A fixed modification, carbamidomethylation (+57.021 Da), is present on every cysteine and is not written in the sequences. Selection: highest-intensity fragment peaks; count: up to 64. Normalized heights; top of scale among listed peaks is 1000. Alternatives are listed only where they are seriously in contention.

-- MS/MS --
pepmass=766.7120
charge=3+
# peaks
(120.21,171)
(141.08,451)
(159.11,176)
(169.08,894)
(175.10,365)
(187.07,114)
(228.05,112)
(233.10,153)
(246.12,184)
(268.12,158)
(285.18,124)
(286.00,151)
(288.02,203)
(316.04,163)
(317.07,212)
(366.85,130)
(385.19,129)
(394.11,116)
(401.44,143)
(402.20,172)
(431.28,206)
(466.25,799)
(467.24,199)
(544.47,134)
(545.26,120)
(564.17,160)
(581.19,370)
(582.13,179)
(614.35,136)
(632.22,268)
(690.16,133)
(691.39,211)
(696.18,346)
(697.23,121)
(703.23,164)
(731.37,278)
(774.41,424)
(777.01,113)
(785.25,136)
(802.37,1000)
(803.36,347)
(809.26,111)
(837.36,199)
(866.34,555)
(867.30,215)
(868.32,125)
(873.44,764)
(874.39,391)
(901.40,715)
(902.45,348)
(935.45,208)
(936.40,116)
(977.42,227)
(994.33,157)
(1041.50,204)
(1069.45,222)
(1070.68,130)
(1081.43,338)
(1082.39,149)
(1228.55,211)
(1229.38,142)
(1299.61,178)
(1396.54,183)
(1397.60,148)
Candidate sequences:
#1 QRPYSVAVPAFSQGLDDYGAR via the M+1 peak (high, 85%)
Modified residues: none
Molecular formula: C102H153N29O32
Monoisotopic mass: 2296.1236 Da
Share of listed intensity explained: 66%
Bond coverage: 16 of 20
Organism: Rattus norvegicus
Precursor neutral mass: 2297.114 Da (M+1 peak)
What each peak is: [(175.10, "y1+"), (228.05, "y2-H2O+"), (246.12, "y2+"), (268.12, "b2-NH3+"), (285.18, "b2+"), (317.07, "b5++"), (402.20, "b7++"), (466.25, "y4+"), (467.24, "y4+ 13C"), (564.17, "y5-NH3+"), (581.19, "y5+"), (582.13, "y5+ 13C"), (632.22, "b5+"), (696.18, "y6+"), (697.23, "y6+ 13C"), (731.37, "b6+"), (774.41, "a7+"), (785.25, "b7-NH3+"), (802.37, "b7+"), (803.36, "b7+ 13C"), (809.26, "y7+"), (866.34, "y8+"), (867.30, "y8+ 13C"), (873.44, "a8+"), (901.40, "b8+"), (902.45, "b8+ 13C"), (977.42, "y9-NH3+"), (994.33, "y9+"), (1069.45, "b10+"), (1081.43, "y10+"), (1082.39, "y10+ 13C"), (1228.55, "y11+"), (1229.38, "y11+ 13C"), (1299.61, "y12+"), (1396.54, "y13+"), (1397.60, "y13+ 13C")]

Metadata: The sample was obtained from Rattus norvegicus. Sample details: material: cortical neuron lysate; time: 7 days in vitro; extract: GST-14-3-3 epsilon pull-down. Digestion was done with trypsin. Measurements were performed with Orbitrap Fusion as the instrument. Low-resolution MS/MS; allow 0.5 m/z on fragment masses.